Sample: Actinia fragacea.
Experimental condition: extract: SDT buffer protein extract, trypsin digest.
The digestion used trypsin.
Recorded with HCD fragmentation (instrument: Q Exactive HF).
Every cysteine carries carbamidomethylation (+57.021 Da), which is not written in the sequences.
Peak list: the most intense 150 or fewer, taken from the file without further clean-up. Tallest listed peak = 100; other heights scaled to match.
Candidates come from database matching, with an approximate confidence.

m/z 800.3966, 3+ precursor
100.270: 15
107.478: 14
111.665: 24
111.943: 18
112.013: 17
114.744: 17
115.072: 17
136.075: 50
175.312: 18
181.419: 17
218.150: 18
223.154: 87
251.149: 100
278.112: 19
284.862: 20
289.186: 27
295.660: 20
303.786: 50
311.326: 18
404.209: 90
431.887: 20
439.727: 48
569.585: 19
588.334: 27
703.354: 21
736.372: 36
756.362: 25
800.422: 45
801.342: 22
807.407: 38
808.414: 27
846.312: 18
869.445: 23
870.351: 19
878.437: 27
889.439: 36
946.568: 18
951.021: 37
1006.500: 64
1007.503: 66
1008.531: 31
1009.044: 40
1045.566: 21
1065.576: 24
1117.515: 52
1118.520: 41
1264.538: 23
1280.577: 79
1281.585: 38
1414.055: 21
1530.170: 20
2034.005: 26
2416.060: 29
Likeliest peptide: HIPGSPFAAQIYNNWDDLAAAK
Match probability: 0.99
Other candidates: n/a
Mods: none
Elemental formula: C110H159N29O32
Calculated mass: 2398.1706 Da
Precursor mass error: -1.1 ppm
Intensity explained: 57%
Bond coverage: 12 of 21
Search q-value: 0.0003
Precursor neutral mass: 2398.168 Da
Residues whose order the peaks leave open: H1-I2, P3-F7, D17-A19, A21-K22
Fragment assignments:
136.075 imm(Y)
218.150 y2
223.154 a2
251.149 b2
278.112 int(YN)
289.186 y3
404.209 b8++
439.727 b9++
588.334 y6
703.354 y7
736.372 b7
807.407 b8
808.414 b8 isotope
878.437 b9
889.439 y8
1006.500 b10
1007.503 b10 isotope
1117.515 y10
1118.520 y10 isotope
1280.577 y11
1281.585 y11 isotope